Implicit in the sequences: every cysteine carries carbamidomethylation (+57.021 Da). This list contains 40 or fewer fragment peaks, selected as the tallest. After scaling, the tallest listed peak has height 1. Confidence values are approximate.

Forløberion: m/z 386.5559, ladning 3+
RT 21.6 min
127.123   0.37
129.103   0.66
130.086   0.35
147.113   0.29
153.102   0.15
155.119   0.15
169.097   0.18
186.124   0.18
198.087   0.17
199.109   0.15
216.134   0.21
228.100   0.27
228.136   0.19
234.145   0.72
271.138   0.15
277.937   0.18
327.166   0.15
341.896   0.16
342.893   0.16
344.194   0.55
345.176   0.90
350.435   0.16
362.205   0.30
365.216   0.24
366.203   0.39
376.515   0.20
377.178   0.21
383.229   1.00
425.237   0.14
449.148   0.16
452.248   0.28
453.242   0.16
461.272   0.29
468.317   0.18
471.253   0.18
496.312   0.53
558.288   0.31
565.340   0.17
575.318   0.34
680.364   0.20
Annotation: 127.123 (a1), 129.103 (y1-H2O), 130.086 (y1-NH3), 147.113 (y1), 155.119 (b1), 216.134 (y2-H2O), 228.136 (internal VQ), 234.145 (y2), 344.194 (y3-H2O), 345.176 (y3-NH3), 362.205 (y3), 365.216 (b3-H2O), 366.203 (b3-NH3), 383.229 (b3), 461.272 (y4), 468.317 (a4), 496.312 (b4), 558.288 (y5-NH3), 565.340 (b5-H2O), 575.318 (y5), 680.364 (b6-NH3)
Possible sequences: {"(+26)-KLDLSNVQSK": "very likely"}
Mods: an acetaldehyde adduct on the N-terminus
Calculated monoisotopic mass: 1156.6452 Da
Matched intensity: 71%
Backbone bonds with an ion: 8 of 9
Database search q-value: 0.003
Source protein: Microtubule-associated protein tau (MAPT, P10636)
Protein positions: 598-607

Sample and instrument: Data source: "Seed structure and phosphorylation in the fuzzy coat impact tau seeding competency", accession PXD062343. The biological material was derived from Homo sapiens. In vitro kinase reaction (2.5 h, 30 °C); SDS-PAGE band excised, reduced, alkylated, in-gel trypsin digest; nano C18 LC (30 min gradient) on Orbitrap Exploris 480, DDA with HCD; phosphosite search with Proteome Discoverer. Recorded for this sample: treatment: SAPK4 (MAPK13) kinase. Cleavage enzyme: trypsin. MS instrument: Orbitrap Exploris 480 | fragmentation: HCD.